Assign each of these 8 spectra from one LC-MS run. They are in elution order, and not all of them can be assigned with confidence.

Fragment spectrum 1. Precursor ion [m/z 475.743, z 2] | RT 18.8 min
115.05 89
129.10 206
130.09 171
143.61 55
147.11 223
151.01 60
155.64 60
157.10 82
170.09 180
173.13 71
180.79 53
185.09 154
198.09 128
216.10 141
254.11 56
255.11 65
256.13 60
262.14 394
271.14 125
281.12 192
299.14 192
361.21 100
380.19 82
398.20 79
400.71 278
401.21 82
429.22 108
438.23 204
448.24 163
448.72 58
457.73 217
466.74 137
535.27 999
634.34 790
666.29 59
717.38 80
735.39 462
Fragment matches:
115.05	b2
129.10	y1-H2O
130.09	y1-NH3
147.11	y1
198.09	b3-H2O
216.10	b3
262.14	y2
299.14	b4-H2O
361.21	y3
398.20	b5-H2O
438.23	y9-H2O++
448.24	y4
466.74	precursor-H2O++
535.27	y5
634.34	y6
717.38	y7-H2O
735.39	y7
Leading candidate: GGTTVSSVDK
Posterior probability: 0.99
Formula: C38H67N11O17 | Order not shown by the fragments: none

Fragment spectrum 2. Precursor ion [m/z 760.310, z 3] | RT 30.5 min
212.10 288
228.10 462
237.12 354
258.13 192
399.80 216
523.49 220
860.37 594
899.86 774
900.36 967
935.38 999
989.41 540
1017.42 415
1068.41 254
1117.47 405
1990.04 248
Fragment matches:
228.10	b3-H2O
860.37	y8
899.86	y16++
900.36	y16++ 13C
935.38	y17++
989.41	y9
1117.47	y10
Leading candidate: GSTYAADDDQHQESSSYSSSR isolated at M+1
Posterior probability: 0.90
Formula: C90H132N28O42 | Order not shown by the fragments: G1-Y4, A6-H11, S14-R21

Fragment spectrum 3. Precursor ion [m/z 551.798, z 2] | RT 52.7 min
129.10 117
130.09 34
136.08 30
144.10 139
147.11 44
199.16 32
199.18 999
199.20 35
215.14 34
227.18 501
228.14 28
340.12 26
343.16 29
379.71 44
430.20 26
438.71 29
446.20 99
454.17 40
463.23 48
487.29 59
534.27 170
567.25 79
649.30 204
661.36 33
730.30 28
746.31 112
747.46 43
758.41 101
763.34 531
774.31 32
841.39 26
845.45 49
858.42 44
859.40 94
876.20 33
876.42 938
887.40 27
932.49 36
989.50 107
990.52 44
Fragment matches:
129.10	y1-H2O
130.09	y1-NH3
136.08	imm. Y
147.11	y1
199.18	a2
227.18	b2
228.14	internal-IN
340.12	internal-DAH(+15.99)
343.16	internal-IND
430.20	y7-NH3++
438.71	y7++
446.20	y3-NH3
454.17	internal-NDAH(+15.99)
463.23	y3
534.27	y4
649.30	y5
746.31	y6-NH3
763.34	y6
858.42	y7-H2O
859.40	y7-NH3
876.42	y7
989.50	y8
Leading candidate: IIINDAH(+15.99)YK
Posterior probability: 0.75
Other candidates: none of these (confidence 0.25)

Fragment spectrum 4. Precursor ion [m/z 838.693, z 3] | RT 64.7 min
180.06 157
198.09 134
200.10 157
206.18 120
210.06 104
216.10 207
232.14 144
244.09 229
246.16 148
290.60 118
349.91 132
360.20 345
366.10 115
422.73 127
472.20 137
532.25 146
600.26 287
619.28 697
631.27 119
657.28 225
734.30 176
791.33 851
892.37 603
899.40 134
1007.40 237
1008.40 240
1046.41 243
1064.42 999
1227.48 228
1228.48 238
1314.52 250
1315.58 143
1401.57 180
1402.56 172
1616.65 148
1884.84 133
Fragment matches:
200.10	internal-AQ
216.10	a3
232.14	y2
244.09	b3
360.20	y4
532.25	y6
600.26	b6
619.28	y7
657.28	b7
734.30	y8
791.33	y9
892.37	y10
1007.40	y11
1008.40	y11 13C
1046.41	y12-H2O
1064.42	y12
1227.48	y13
1228.48	y13 13C
1314.52	y14
1401.57	y15
1616.65	y18
Leading candidate: GN(+0.98)AQDLGIQSGASSYGDTGDSGDGAGR
Posterior probability: 0.90
Formula: C98H152N32O46 | Order not shown by the fragments: G1-A3, Q4-L6, I8-Q9, S10-A12, G22-D23, G24-A25, G26-R27

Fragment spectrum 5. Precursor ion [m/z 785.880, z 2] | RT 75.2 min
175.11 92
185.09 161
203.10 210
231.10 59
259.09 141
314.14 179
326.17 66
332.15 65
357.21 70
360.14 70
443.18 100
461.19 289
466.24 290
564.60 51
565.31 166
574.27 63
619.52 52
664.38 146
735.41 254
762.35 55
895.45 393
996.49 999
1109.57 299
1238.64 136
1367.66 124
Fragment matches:
175.11	a2
185.09	b2-H2O
203.10	b2
231.10	internal-TE
259.09	internal-EE
314.14	b3-H2O
332.15	b3
360.14	internal-TEE
443.18	b4-H2O
461.19	b4
466.24	y4
565.31	y5
574.27	b5
664.38	y6
735.41	y7
895.45	y8
996.49	y9
1109.57	y10
1367.66	y12
Leading candidate: TTEEITC(+57.02)AVVGAYR isolated at M+1
Posterior probability: 0.90
Formula: C66H108N18O24S | Order not shown by the fragments: G11-R14

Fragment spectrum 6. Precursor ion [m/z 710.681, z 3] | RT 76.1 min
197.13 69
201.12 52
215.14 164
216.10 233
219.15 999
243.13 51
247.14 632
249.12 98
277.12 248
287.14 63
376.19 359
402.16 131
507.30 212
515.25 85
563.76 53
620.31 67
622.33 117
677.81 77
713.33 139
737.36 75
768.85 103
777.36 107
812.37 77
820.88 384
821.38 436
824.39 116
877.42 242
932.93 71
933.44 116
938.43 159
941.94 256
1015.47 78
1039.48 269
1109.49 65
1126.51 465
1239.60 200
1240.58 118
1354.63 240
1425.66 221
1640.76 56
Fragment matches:
201.12	internal-IS
215.14	internal-EI-CO
216.10	internal-SQ
219.15	a2
243.13	internal-EI
247.14	b2
249.12	internal-FE-CO
277.12	internal-FE
287.14	internal-SQA
376.19	b3
402.16	internal-SQAD
507.30	y4
563.76	y10++
620.31	y11++
622.33	y5
677.81	y12++
713.33	y13++
737.36	y6
768.85	y14-NH3++
777.36	y14++
812.37	y15-NH3++
820.88	y15++
821.38	y15++ 13C
824.39	y7
877.42	y16++
932.93	y17-H2O++
933.44	y17-H2O++ 13C
938.43	y8
941.94	y17++
1015.47	y18++
1039.48	y9
1109.49	y10-NH3
1126.51	y10
1239.60	y11
1354.63	y12
1425.66	y13
1640.76	y15
Leading candidate: VFEISQADLSTNSDDGFRK isolated at M+1
Posterior probability: 0.99
Formula: C91H141N25O34 | Order not shown by the fragments: G16-K19

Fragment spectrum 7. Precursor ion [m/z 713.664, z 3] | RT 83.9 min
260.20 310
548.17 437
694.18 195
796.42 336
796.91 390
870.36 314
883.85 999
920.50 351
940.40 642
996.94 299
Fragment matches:
260.20	y2
548.17	b5
796.42	y13++
883.85	b15++
940.40	b16++
996.94	b17++
Leading candidate: M(+15.99)DSSE(-18.01)PPFSEDRFNEIIK
Posterior probability: 0.10
Other candidates: M(+15.99)DS(-18.01)SEPPFSEDRFNEIIK (confidence 0.10); M(+15.99)DSS(-18.01)EPPFSEDRFNEIIK (confidence 0.10); M(+15.99)D(-18.01)SSEPPFSEDRFNEIIK (confidence 0.10); none of these (confidence 0.60)
The site of the modification is ambiguous.

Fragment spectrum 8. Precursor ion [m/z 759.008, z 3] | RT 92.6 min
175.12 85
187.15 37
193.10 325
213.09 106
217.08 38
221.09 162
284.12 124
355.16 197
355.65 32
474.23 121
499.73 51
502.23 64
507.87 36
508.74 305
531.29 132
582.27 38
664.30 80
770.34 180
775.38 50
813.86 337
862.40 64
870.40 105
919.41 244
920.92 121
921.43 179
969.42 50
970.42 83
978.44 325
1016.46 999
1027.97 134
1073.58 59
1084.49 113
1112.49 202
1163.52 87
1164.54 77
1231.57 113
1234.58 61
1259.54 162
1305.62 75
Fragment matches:
175.12	y1
193.10	a2
217.08	internal-DT
221.09	b2
499.73	y9-H2O++
508.74	y9++
531.29	y4
582.27	y10++
770.34	y14++
813.86	y15++
862.40	y7
870.40	y16++
919.41	y8
920.92	y17++
921.43	y17++ 13C
969.42	y18-H2O++
970.42	b9
978.44	y18++
1016.46	y9
1027.97	y19++
1084.49	a11
1112.49	b11
1163.52	y10
1231.57	a12
1234.58	y11
1259.54	b12
1305.62	y12
Leading candidate: GYVDTISPDAAFPGSEDNLER with a sodium ion in place of a proton (+21.982 Da); the site is not settled
Posterior probability: 0.90

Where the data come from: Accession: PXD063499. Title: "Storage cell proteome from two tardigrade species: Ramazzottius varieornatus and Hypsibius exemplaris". The study covers Ramazzottius varieornatus and Hypsibius exemplaris. Experimental condition: material: storage cells; treatment: starved 48 h. Digest: trypsin. For these measurements the instrument was Orbitrap Exploris 480 and fragmentation was done by HCD.